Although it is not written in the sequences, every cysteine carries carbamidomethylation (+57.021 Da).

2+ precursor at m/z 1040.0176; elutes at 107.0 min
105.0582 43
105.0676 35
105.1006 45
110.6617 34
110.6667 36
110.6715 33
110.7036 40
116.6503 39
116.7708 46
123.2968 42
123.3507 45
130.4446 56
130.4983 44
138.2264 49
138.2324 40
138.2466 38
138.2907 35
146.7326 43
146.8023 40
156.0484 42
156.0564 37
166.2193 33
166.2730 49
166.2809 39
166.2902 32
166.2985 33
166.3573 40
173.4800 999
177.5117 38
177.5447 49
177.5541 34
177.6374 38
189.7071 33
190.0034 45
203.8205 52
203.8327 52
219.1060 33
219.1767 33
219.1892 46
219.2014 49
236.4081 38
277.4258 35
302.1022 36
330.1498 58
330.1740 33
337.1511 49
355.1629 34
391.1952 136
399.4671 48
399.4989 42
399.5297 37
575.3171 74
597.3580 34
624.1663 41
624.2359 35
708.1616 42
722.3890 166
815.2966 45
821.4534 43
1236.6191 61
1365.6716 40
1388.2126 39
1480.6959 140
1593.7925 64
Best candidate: EVGSLLDESEQAVFAISER (fairly high)
Modifications: none
Molecular formula: C89H143N23O34
Calculated mass: 2078.0168 Da
Share of listed intensity explained: 19%
Bonds covered: 8 of 18
Protein match: Replicative DNA helicase (dnaB, Q72DH0)
Residues: 172-190
Species: Nitratidesulfovibrio vulgaris
Fragment assignments: 391.1952 is y3 | 575.3171 is y5 | 722.3890 is y6 | 821.4534 is y7 | 1236.6191 is y11 | 1365.6716 is y12 | 1480.6959 is y13 | 1593.7925 is y14 | 355.1629 is b4-H2O

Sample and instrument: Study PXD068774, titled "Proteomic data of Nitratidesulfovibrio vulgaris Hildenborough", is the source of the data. Sample: Nitratidesulfovibrio vulgaris str. Hildenborough. Conditions of this sample: strain: Hildenborough DSM 644; material: whole cell pellet; treatment: no sulfamethoxazole; dose: 0 µM; medium: hydrogen, acetate, sulfate; time: day 31, late stationary phase; extract: tryptic digest of crude extract. Enzymatic digestion was performed using trypsin. Fragmentation was carried out by HCD, with Orbitrap Fusion as the instrument.